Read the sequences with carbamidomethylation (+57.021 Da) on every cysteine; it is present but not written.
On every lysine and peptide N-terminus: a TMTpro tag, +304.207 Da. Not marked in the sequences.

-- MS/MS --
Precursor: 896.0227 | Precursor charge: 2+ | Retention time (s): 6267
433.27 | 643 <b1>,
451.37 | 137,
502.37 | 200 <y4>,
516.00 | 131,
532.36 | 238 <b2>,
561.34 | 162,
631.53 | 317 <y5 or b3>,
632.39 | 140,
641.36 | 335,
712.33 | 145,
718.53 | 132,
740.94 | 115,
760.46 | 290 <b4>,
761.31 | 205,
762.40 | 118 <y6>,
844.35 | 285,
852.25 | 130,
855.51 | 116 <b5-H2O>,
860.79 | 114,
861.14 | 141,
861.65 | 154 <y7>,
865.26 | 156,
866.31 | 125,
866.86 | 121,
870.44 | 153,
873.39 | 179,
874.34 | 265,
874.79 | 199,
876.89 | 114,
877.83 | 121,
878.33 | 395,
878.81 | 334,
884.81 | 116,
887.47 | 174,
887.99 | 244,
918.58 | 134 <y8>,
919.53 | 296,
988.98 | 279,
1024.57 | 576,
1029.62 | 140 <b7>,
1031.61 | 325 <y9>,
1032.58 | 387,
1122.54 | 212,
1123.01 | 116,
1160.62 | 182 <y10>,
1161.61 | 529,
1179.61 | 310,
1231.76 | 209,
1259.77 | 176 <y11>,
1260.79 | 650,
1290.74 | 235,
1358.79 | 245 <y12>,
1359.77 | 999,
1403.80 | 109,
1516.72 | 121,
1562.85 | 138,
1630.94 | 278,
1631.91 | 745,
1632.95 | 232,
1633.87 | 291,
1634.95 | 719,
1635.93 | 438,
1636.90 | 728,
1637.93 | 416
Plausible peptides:
1. QVVELGVMELLTR (0.99)
Chemical formula: C73[13C]7H140N18[15N]2O23S
Monoisotopic mass: 1790.0296 Da
Precursor error: +0.7 ppm
Explained intensity: 19%
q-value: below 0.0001

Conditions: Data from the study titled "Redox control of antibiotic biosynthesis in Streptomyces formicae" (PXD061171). Organism(s): Streptomyces formicae. Experimental condition: material: whole-cell biomass; medium: SFM agar; time: 5 days growth. The digesting enzyme was trypsin. Fragmentation: CID; instrument: Orbitrap Eclipse. Fragment tolerance: 0.5 m/z.